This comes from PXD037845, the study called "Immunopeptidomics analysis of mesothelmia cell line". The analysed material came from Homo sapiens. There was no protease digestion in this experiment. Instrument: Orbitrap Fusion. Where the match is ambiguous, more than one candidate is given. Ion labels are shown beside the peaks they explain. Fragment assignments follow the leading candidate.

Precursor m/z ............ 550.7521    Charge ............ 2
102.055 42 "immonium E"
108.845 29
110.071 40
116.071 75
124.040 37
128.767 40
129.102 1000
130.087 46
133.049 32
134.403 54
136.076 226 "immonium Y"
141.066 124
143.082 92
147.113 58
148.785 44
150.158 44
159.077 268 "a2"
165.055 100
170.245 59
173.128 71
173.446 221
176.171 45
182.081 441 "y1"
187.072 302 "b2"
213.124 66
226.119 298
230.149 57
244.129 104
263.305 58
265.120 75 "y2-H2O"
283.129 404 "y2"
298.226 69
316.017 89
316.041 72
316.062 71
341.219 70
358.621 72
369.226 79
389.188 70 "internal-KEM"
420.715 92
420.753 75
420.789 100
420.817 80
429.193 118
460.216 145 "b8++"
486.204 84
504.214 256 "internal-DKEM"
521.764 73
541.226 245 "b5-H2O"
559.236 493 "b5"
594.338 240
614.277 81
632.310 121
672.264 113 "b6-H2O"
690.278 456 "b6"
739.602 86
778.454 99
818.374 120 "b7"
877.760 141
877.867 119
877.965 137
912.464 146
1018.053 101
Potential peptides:
  GEDKEMKTY (almost certain, 99%)
Chemical formula: C46H73N11O18S; Error: +3.7 ppm; Share of listed intensity explained: 41%; Measured neutral mass: 1099.490 Da